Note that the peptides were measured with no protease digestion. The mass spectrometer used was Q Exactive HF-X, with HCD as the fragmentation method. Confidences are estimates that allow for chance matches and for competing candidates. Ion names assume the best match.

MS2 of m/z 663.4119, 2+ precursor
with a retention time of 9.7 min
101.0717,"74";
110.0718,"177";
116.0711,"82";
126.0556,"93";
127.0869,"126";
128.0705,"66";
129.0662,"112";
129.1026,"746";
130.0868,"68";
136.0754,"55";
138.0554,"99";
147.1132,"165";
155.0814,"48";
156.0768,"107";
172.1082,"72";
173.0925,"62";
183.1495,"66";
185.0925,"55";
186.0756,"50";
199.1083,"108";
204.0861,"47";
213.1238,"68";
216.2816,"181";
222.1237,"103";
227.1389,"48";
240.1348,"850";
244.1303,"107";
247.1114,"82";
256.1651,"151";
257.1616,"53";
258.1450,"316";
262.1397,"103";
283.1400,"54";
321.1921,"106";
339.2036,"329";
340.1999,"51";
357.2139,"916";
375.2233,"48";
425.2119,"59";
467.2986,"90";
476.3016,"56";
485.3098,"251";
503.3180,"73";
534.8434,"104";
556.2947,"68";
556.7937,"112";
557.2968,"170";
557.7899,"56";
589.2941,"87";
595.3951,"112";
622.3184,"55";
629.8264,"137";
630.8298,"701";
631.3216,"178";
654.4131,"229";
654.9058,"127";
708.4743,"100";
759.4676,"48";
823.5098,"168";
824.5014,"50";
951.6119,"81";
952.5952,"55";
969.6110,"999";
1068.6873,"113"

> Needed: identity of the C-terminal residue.
Lysine (K).

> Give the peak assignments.
101.0717 is imm. Q, 129.1026 is y1-H2O+, 130.0868 is y1-NH3+, 147.1132 is y1+, 240.1348 is b2-H2O+, 244.1303 is y2-H2O+, 257.1616 is QK internal, 258.1450 is b2+, 262.1397 is y2+, 339.2036 is b3-H2O+, 357.2139 is b3+, 375.2233 is y3+, 467.2986 is b8-H2O++, 476.3016 is b8++, 485.3098 is y8++, 503.3180 is y4+, 534.8434 is y9++, 595.3951 is PLQKK internal, 654.4131 is parent-H2O++, 654.9058 is parent-NH3++, 708.4743 is PLQKKL internal, 759.4676 is y6+, 823.5098 is b7+, 951.6119 is b8+, 952.5952 is y8-NH3+, 969.6110 is y8+, 1068.6873 is y9+

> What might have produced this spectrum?
EKVPLQKKLDK
Reliability: confident

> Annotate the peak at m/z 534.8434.
The signal at m/z 534.8434 corresponds to y9++, namely the last 9 residues (VPLQKKLDK), charge 2+.

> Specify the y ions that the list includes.
y1, y2, y3, y4, y6, y8 and y9.

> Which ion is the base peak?
At m/z 969.6110 the ion is y8+, which denotes the last 8 residues (PLQKKLDK), charge 1+.